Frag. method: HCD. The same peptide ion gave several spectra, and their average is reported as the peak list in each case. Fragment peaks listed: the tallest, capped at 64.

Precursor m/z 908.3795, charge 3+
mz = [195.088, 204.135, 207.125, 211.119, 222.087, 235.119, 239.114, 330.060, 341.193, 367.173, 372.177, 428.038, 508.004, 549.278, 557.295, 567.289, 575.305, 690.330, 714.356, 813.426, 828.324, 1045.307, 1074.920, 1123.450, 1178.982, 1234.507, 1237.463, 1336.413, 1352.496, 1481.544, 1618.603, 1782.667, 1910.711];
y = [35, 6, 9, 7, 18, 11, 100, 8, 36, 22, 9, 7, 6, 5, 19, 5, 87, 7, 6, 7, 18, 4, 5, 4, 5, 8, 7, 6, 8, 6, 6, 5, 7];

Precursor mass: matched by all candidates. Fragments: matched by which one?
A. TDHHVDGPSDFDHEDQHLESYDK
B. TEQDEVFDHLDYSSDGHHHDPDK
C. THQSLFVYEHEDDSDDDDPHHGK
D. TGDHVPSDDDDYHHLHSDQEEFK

Answer: C (THQSLFVYEHEDDSDDDDPHHGK).

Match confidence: 0.99
Peak annotations: 239.11 [b2], 575.31 [y5], 341.19 [y3], 195.09 [internal HG], 367.17 [b3], 235.12 [internal PH], 207.13 [internal PH-CO], 372.18 [internal PHH], 1352.50 [y12], 1234.51 [y21-NH3++], 813.43 [b7], 690.33 [y6], 1910.71 [y16], 211.12 [a2], 1237.46 [y11], 1481.54 [y13], 714.36 [b6], 1618.60 [y14], 204.14 [y2], 549.28 [b5-H2O], 567.29 [b5], 1074.92 [b18++], 1178.98 [y20++], 1123.45 [b19++]